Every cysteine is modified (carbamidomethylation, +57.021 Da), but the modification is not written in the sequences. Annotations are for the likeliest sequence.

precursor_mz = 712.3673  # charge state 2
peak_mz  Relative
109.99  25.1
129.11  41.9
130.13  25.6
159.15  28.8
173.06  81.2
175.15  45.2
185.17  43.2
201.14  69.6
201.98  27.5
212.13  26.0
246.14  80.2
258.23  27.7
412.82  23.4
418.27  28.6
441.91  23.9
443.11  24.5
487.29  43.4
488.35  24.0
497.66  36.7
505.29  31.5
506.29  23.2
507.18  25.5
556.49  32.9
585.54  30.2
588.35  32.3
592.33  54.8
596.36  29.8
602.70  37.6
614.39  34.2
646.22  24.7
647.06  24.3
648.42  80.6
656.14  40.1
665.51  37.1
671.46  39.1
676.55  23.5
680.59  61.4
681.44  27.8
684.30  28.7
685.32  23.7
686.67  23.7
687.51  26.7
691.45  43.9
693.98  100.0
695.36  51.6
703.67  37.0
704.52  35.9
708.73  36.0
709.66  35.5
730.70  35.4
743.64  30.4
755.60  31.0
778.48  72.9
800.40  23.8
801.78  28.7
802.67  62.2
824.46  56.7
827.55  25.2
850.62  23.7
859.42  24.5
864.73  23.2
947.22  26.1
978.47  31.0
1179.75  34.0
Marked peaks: y4 (418.27), y5 (505.29), y6 (592.33), y7 (691.45), y8 (778.48), y10 (978.47), b2 (201.14), b7 (646.22), y1-H2O (129.11), a2 (173.06), precursor-H2O++ (703.67)
Possible identities:
  SLASSSLSVSSPSSK [99%]
Chemical formula: C58H102N16O25 | Calculated monoisotopic mass: 1422.7202 Da | Precursor mass error: -0.1 ppm | Protein match: Uncharacterized protein (TGME49_208400, S8GUV7) | Residues: 1998-2012 | Observed mass: 1422.720 Da

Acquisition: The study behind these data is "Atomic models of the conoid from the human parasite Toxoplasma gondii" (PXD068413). Sample from Toxoplasma gondii. enzyme=trypsin. Instrument: Orbitrap Eclipse. Fragments were measured at unit resolution, so match them within 0.5 m/z.